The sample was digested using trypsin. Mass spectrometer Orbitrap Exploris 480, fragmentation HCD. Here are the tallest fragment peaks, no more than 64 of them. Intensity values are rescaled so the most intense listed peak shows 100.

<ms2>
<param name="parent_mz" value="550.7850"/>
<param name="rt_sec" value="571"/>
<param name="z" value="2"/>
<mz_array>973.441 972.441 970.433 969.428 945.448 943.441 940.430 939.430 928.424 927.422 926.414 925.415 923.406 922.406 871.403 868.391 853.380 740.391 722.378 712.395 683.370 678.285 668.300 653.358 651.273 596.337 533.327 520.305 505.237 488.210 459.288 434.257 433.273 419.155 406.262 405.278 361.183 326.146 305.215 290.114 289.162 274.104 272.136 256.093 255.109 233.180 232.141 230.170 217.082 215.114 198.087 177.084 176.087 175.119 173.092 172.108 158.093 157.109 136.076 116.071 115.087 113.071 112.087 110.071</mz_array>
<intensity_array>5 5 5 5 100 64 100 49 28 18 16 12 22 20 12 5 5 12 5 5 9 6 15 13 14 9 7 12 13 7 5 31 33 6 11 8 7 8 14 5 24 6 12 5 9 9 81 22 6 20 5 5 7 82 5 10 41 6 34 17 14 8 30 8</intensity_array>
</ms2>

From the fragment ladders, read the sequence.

The neutral mass calculated from the precursor m/z 550.7850 and charge 2+ is 1099.555 Da.

Stepping through the y ions from the C-terminus, beginning from water plus a proton (19.018):
y1 175.119: +156.101 = R
y2 232.141: +57.022 = G
y3 361.183: +129.042 = E
y5 505.237: +144.054 = perhaps G + S (order unknown)
y6 668.300: +163.063 = Y
Spacing between the final y ion and MH+: 432.26 = Q with the terminal +304.21

b ladder from the N-terminus, baseline proton = 1.007:
b1 433.273: +432.266 = Q with the terminal +304.21
b2 596.337: +163.064 = Y
b3 653.358: +57.021 = G
b4 740.391: +87.033 = S
From the last b ion to the whole peptide (MH+, less water): 342.16 = perhaps R + W (order unknown)

Peptide matched to the spectrum: (tmtpro)-QYGSEGR, computed mass 1099.558 Da.

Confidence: 99%
Peak assignments: imm(R-NH3) = 112.087 | imm(Y) = 136.076 | y1-H2O = 157.109 | y1-NH3 = 158.093 | y1 = 175.119 | y2-NH3 = 215.114 | y2 = 232.141 | GSE-H2O internal = 256.093 | GSE internal = 274.104 | tag ion = 305.215 | y3 = 361.183 | a1 = 405.278 | b1 = 433.273 | y5-NH3 = 488.210 | y5 = 505.237 | b2 = 596.337 | y6-NH3 = 651.273 | b3 = 653.358 | y6 = 668.300 | a4 = 712.395 | b4-H2O = 722.378 | b4 = 740.391